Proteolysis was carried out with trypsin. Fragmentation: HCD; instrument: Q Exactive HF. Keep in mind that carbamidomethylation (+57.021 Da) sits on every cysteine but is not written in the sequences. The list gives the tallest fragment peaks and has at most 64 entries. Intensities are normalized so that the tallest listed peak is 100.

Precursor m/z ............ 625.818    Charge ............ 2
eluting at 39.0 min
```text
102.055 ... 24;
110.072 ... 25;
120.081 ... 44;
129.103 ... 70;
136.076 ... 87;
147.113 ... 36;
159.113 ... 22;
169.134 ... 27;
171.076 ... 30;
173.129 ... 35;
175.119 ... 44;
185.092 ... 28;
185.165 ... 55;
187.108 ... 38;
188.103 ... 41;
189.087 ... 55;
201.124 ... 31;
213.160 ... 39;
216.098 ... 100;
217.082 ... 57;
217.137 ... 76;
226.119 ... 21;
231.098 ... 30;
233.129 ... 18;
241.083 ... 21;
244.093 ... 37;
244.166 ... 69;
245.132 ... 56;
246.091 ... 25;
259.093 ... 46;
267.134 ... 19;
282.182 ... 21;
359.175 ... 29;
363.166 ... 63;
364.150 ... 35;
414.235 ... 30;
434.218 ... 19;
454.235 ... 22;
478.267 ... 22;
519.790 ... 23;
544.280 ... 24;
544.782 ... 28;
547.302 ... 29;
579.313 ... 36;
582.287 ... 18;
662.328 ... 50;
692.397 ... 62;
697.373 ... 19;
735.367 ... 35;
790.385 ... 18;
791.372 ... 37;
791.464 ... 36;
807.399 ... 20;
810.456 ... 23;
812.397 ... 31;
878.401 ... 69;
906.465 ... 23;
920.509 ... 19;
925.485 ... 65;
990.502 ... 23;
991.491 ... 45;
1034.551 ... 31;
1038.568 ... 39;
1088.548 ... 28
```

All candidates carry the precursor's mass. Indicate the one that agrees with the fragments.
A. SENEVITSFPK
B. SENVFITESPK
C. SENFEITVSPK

A
b and y ions that find a matching peak: 9 for A, 5 for B and 5 for C.

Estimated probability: 0.99
Annotated peaks: 102.055: immonium E | 120.081: immonium F | 129.103: y1-H2O | 147.113: y1 | 189.087: a2 | 217.082: b2 | 244.166: y2 | 478.267: y4 | 579.313: y5 | 692.397: y6 | 791.464: y7 | 920.509: y8 | 1034.551: y9